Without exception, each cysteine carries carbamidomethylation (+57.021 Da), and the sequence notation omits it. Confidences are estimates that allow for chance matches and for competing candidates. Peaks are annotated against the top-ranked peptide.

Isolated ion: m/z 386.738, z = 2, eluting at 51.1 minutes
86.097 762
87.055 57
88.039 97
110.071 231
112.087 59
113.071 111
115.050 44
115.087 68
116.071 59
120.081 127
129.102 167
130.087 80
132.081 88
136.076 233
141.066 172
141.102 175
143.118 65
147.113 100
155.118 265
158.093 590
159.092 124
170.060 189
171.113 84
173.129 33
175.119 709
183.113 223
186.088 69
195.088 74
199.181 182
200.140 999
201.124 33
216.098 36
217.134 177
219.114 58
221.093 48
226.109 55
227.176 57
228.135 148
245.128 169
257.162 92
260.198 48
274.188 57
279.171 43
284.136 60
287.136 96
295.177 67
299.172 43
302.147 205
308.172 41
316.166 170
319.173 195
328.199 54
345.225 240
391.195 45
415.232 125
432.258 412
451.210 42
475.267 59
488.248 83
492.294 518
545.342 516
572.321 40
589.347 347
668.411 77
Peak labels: 86.097: L/I immonium, 87.055: a1, 112.087: R-17 immonium, 143.118: internal IG-28, 158.093: y1-17, 171.113: internal IG, 175.119: y1, 199.181: internal II-28, 200.140: a2, 227.176: internal II, 228.135: b2, 245.128: y2-17, 302.147: y3-17, 319.173: y3, 415.232: y4-17, 432.258: y4, 545.342: y5
Proposed peptides:
1) NIIIGSR (favoured, 75%)
2) NIISLGR (outside chance, 15%)
More than one peptide fits the precursor and some of the fragments.

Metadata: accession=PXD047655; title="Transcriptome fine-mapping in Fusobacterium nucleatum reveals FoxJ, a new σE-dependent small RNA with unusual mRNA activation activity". Material from Fusobacterium nucleatum subsp. nucleatum ATCC 23726 was analysed. Experimental condition: strain: ATCC 23726; material: cells; genome: NZ_CP028109.1. Proteins were subjected to digestion with trypsin. Fragmentation was carried out by HCD, with Orbitrap Fusion as the instrument.